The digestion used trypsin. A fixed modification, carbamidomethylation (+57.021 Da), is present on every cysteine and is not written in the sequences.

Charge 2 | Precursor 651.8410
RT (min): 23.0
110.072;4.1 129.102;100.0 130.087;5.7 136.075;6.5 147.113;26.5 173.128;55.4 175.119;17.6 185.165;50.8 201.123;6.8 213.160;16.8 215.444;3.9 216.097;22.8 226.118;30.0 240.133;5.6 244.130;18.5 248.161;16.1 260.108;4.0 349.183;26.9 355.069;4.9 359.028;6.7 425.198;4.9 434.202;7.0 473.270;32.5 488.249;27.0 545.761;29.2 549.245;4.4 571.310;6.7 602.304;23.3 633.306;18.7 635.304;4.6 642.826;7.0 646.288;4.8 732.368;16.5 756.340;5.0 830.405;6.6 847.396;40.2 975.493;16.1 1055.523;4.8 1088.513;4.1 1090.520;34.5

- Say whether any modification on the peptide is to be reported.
  No reportable modification.

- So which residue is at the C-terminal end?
  Residue: lysine (K).

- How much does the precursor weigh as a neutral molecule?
  1301.667 Da; that is (m/z − 1.00728) times 2.

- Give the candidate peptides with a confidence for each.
  VLDKDVCPQTK
Assignment confidence: 99%

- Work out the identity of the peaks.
  y1 = 147.113; y2 = 248.161; y4 = 473.270; y5 = 633.306; y6 = 732.368; y7 = 847.396; y8 = 975.493; y8^2+ = 488.249; y9 = 1090.520; y9^2+ = 545.761; y10^2+ = 602.304; b2 = 213.160; b5 = 571.310; b7 = 830.405; b9 = 1055.523; y1-H2O = 129.102; y1-NH3 = 130.087; a2 = 185.165; parent-H2O^2+ = 642.826; PQ internal = 226.118; DK internal = 244.130; VC internal = 260.108

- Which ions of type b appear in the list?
  b2, b5, b7 and b9.

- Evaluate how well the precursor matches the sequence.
  Since the calculated m/z is 651.8397, the error works out to +1.9 ppm.